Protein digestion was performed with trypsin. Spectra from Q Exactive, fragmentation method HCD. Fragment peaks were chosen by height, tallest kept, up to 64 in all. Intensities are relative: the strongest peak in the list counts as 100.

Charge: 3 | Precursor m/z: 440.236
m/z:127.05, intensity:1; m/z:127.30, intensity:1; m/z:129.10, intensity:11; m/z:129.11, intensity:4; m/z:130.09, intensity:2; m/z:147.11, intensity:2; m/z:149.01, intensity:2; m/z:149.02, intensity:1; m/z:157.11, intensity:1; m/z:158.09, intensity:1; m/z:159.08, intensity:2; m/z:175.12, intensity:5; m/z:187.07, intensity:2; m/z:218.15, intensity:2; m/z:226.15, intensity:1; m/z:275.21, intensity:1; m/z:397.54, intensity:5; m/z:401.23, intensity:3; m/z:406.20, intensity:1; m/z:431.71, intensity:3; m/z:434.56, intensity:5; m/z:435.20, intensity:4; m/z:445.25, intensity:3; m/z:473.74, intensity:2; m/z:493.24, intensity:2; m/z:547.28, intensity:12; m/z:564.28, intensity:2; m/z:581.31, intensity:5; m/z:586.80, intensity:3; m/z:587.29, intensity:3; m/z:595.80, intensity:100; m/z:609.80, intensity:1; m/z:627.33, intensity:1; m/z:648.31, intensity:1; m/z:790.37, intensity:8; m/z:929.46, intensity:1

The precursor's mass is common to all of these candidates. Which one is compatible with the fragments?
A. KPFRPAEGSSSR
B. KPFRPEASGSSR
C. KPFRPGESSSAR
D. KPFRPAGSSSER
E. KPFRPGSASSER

Option B.

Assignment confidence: 0.99
Peaks accounted for:
* 157.11 = y1-H2O
* 158.09 = y1-NH3
* 159.08 = internal-AS
* 175.12 = y1
* 226.15 = b2
* 397.54 = y11(3+)
* 401.23 = internal-PFR
* 406.20 = y4
* 434.56 = p-NH3(3+)
* 473.74 = y9(2+)
* 493.24 = y5
* 547.28 = y10(2+)
* 564.28 = y6
* 586.80 = y11-H2O(2+)
* 587.29 = y11-NH3(2+)
* 595.80 = y11(2+)
* 627.33 = internal-PFRPE
* 790.37 = y8
* 929.46 = y9-NH3